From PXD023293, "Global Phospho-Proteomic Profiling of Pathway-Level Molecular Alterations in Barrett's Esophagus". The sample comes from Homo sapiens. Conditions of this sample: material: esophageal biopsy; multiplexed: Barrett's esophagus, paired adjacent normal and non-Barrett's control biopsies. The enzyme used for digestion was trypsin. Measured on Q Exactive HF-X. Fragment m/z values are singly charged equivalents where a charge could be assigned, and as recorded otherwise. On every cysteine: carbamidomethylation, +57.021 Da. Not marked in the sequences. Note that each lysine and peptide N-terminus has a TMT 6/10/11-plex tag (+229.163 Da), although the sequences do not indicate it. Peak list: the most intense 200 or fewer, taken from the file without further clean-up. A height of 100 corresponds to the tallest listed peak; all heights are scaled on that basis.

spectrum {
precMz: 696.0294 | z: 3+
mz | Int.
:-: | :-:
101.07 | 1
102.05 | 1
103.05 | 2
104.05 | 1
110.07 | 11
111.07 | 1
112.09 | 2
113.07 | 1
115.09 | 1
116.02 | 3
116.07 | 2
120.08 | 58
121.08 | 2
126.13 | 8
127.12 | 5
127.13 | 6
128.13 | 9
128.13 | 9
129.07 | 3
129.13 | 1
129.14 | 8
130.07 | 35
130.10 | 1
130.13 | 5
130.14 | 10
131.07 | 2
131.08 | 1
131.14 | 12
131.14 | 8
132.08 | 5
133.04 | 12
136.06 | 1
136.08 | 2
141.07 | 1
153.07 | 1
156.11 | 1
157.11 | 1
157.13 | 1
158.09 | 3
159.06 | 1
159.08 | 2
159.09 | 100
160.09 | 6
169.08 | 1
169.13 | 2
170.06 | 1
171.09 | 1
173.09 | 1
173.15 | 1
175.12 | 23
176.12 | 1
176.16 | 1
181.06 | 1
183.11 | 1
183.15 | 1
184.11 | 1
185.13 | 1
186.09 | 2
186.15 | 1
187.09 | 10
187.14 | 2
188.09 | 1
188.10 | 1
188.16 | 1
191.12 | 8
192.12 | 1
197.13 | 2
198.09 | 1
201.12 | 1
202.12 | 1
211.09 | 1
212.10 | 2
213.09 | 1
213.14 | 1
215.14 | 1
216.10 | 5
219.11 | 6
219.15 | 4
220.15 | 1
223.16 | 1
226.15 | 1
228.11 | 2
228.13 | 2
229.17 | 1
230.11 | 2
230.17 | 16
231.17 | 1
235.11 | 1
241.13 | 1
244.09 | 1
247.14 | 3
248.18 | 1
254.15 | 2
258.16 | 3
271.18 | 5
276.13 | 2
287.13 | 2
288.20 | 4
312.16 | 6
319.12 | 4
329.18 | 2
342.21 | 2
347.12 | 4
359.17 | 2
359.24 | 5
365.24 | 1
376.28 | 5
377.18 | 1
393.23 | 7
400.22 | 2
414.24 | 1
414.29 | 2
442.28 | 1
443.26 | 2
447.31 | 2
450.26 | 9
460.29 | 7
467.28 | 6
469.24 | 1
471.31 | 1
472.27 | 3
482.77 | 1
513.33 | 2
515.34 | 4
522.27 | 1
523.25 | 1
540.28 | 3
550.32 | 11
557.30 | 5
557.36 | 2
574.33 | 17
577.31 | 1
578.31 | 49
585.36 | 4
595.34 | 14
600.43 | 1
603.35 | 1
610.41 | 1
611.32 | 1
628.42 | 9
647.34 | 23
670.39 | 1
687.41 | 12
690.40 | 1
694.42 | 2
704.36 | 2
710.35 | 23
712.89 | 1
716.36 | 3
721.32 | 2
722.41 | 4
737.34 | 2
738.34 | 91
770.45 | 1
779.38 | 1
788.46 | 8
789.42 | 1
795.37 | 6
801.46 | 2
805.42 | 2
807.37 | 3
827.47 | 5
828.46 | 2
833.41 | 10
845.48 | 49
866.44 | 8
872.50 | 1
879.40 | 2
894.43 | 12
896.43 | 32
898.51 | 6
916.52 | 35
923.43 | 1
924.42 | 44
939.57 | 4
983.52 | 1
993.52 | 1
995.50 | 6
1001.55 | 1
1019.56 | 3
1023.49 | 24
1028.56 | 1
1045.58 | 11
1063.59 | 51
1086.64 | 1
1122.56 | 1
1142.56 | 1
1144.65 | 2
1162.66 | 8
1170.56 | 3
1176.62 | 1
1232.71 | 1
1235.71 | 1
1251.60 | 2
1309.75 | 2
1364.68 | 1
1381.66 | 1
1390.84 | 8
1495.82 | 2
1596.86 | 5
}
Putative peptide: YGQCWVFAGTLNTALR
Posterior probability: 99%
Formula: C92[13C]4H145N24[15N]O25S
Theoretical neutral mass: 2085.0669 Da
Precursor error: -0.2 ppm
Intensity explained: 76%
Backbone bonds with an ion: 15 of 15
Protein match: Protein-glutamine gamma-glutamyltransferase E (TGM3, Q08188)
Taxon: Homo sapiens
Residues the ladder does not order: none
Marked peaks: y1 (175.12), y2 (288.20), y3 (359.24), y4 (460.29), y5 (574.33), y6 (687.41), y7 (788.46), y8 (845.48), y9 (916.52), y10 (1063.59), y11 (1162.66), b1 (393.23), b2 (450.26), b3 (578.31), b4 (738.34), b5 (924.42), b6 (1023.49), b7 (1170.56), y1-H2O (157.11), y1-NH3 (158.09), y2-NH3 (271.18), y3-NH3 (342.21), y4-H2O (442.28), y4-NH3 (443.26), y5-NH3 (557.30), y6-NH3 (670.39), y7-H2O (770.45), y8-H2O (827.47), y8-NH3 (828.46), y8-H2O 2+ (414.24), y9-H2O (898.51), y10-H2O (1045.58), y11-H2O (1144.65), b4-NH3 (721.32), b10-H2O (1381.66), a1 (365.24), a3 (550.32), a4 (710.35), a5 (896.43), a6 (995.50), a7 (1142.56), int AG (129.07), int GT-CO (131.08), int GT-H2O (141.07), int AL-CO (157.13), int GT (159.08), int TA (173.09), int AL (185.13), int GQ (186.09), int TL-CO (187.14), int NT-CO (188.10), int FA-CO (191.12), int TL-H2O (197.13), int NT-H2O (198.09), int AGT-H2O (212.10), int TL (215.14), int NT (216.10), int FA (219.11), int VF-CO (219.15), int LN (228.13), int AGT (230.11), int VF (247.14), int FAG (276.13), int NTA (287.13), int CW-CO (319.12), int TLN (329.18), int CW (347.12), int FAGT (377.18), int LNTA (400.22), imm(Q) (101.07), imm(R-NH3) (112.09), imm(F) (120.08), imm(C(cam)) (133.04), imm(Y) (136.08), imm(W) (159.09), intact tag (230.17), reporter (126.13), reporter (127.12), reporter (127.13), reporter (128.13), reporter (128.13), reporter (129.13), reporter (129.14), reporter (130.13), reporter (130.14), reporter (131.14), reporter (131.14), imm(F) isotope (121.08), imm(W) isotope (160.09), y1 isotope (176.12), int FA-CO isotope (192.12), int VF-CO isotope (220.15), intact tag isotope (231.17)